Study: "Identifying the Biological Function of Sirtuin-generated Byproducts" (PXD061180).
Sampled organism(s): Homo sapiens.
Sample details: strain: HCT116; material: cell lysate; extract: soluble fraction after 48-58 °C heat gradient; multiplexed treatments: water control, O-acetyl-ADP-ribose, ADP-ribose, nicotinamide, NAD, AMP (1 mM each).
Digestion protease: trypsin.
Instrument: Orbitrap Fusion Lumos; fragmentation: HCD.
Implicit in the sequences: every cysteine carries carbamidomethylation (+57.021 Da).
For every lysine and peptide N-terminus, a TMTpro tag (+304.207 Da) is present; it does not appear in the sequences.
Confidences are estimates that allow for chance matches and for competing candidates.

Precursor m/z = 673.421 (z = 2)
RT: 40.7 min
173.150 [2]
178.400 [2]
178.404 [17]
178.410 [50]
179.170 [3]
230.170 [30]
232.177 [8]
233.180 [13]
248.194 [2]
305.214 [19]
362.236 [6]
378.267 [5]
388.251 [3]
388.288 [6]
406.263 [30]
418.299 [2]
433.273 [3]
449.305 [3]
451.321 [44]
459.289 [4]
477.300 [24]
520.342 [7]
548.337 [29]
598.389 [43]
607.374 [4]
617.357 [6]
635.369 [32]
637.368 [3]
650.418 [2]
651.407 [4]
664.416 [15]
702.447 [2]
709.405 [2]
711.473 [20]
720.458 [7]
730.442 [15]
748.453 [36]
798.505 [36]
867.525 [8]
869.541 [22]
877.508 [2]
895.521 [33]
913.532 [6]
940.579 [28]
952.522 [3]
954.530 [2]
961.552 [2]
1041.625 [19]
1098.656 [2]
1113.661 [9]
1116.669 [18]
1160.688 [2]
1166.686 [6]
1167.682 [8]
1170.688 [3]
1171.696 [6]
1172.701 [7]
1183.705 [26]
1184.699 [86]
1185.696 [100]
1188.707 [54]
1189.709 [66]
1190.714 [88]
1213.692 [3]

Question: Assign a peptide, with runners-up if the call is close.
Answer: GVSSLFK
Reliability: 0.95

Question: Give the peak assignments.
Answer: tag ion = 305.214; b1 = 362.236; y1 = 451.321; a3 = 520.342; b3 = 548.337; y2 = 598.389; a4 = 607.374; b4-H2O = 617.357; b4 = 635.369; precursor-H2O++ = 664.416; y3 = 711.473; a5 = 720.458; b5-H2O = 730.442; b5 = 748.453; y4 = 798.505; y5-H2O = 867.525; b6-H2O = 877.508; b6 = 895.521

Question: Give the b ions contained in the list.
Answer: b1, b3, b4, b5 and b6.

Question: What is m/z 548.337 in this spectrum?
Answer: Peak m/z 548.337 -> b3: the first 3 residues (GVS), charge 1+.

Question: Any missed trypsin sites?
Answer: No site was missed.

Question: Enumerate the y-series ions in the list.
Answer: y1, y2, y3 and y4.